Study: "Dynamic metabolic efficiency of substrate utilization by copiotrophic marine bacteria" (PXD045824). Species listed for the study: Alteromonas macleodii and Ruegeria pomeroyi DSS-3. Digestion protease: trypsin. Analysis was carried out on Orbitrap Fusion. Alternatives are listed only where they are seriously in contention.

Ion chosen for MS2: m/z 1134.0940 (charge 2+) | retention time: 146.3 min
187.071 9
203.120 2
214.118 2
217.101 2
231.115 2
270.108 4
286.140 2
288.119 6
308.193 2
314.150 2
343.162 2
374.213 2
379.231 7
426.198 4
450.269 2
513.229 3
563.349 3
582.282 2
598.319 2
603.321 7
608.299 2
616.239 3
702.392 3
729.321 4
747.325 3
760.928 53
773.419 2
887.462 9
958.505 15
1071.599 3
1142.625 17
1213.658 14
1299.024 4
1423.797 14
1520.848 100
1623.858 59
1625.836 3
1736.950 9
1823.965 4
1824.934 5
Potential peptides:
1. GVGETSICPPLAAIANAVSAAAGAR (confidence 0.99)
Modifications: none | Error: -0.2 ppm | Share of listed intensity explained: 94% | Protein: Xanthine dehydrogenase family protein, large subunit (SPOA0414, Q5LKG7) | Location: 710-734 | Precursor neutral mass: 2266.173 Da
Labelled peaks: y17 (1520.848), y18 (1623.858), y17++ (760.928), y13 (1142.625), y11 (958.505), y16 (1423.797), y14 (1213.658), y10 (887.462), y19 (1736.950), int(GE) (187.071), y7 (603.321), int(PPLA) (379.231), int(GET) (288.119), int(GET-H2O) (270.108), y20 (1823.965), b5-H2O (426.198), b8-H2O (729.321), y12 (1071.599), b8 (747.325), y8 (702.392), int(PPLAAI) (563.349), b6-H2O (513.229), y4 (374.213), b4 (343.162), int(IC) (217.101), y9 (773.419), int(PPLAA) (450.269), b3 (214.118), int(PPL) (308.193), y14-H2O++ (598.319), int(VGE) (286.140), int(ICP) (314.150)